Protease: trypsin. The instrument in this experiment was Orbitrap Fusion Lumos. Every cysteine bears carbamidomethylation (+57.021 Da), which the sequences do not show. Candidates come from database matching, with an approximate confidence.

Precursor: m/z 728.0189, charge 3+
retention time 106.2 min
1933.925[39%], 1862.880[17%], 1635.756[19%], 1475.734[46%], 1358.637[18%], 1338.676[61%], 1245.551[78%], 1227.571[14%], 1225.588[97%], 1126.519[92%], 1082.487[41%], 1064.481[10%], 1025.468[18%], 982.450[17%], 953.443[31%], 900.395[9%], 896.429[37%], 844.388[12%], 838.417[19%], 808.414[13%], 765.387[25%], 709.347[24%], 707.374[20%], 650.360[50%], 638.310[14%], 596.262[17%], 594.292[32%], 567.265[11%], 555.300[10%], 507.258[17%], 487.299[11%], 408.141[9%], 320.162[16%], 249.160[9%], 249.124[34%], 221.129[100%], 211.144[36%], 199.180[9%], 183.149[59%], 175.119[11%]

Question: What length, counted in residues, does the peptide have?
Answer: It contains 19 residues.

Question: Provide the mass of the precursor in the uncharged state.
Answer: 2181.035 Da, i.e. (m/z − 1.00728) × 3.

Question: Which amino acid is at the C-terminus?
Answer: Residue: arginine (R).

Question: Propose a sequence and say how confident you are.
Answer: TFAAGVCHLVTEMDYALQR
Assignment confidence: secure
Alternative assignments: none in contention

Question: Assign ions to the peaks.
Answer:
175.12 → y1
487.30 → y4
650.36 → y5
765.39 → y6
896.43 → y7
1025.47 → y8
1126.52 → y9
1225.59 → y10
1338.68 → y11
1475.73 → y12
1635.76 → y13
1862.88 → y16
1933.93 → y17
249.12 → b2
320.16 → b3
844.39 → b8
221.13 → a2

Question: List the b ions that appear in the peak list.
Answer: b2, b3 and b8.